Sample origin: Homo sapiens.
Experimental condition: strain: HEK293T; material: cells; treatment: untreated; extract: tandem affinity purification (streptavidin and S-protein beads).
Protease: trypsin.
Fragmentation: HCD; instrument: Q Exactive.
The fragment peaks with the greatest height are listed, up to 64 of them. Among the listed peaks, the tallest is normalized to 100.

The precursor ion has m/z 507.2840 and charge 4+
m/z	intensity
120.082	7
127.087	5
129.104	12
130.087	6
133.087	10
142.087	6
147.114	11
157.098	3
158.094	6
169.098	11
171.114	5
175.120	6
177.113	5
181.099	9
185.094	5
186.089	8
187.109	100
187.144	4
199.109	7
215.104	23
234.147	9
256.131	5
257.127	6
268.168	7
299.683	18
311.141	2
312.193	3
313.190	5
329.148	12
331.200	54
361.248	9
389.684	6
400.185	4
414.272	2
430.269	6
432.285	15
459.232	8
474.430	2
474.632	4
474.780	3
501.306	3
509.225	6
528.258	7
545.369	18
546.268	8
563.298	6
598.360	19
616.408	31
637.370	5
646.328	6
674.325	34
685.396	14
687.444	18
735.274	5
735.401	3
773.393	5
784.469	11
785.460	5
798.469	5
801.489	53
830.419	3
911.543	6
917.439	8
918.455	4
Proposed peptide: SRGGTSQVGSPTLLSPAVPSK (0.99)
Mods: none; Formula: C86H148N26O30; Monoisotopic mass: 2025.0855 Da; Precursor error: +10.6 ppm; Share of listed intensity explained: 38%; Bonds covered: 14 of 20; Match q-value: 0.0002; Species: Homo sapiens; Precursor neutral mass: 2025.107 Da; Order not shown by the fragments: S1-T5, P11-L13
Identified fragments:
331.200	y3
674.325	b7
598.360	y6
299.683	y6 2+
685.396	y7
129.104	y1-H2O
329.148	b7-NH3 2+
147.114	y1
234.147	y2
917.439	b10
459.232	b5
546.268	b6
528.258	b6-H2O
268.168	PAV internal
430.269	y4
646.328	a7
130.087	y1-NH3
313.190	y3-H2O
798.469	y8
773.393	b8
256.131	SPA internal
312.193	PTL internal
501.306	y5
157.098	y3-H2O 2+
830.419	b9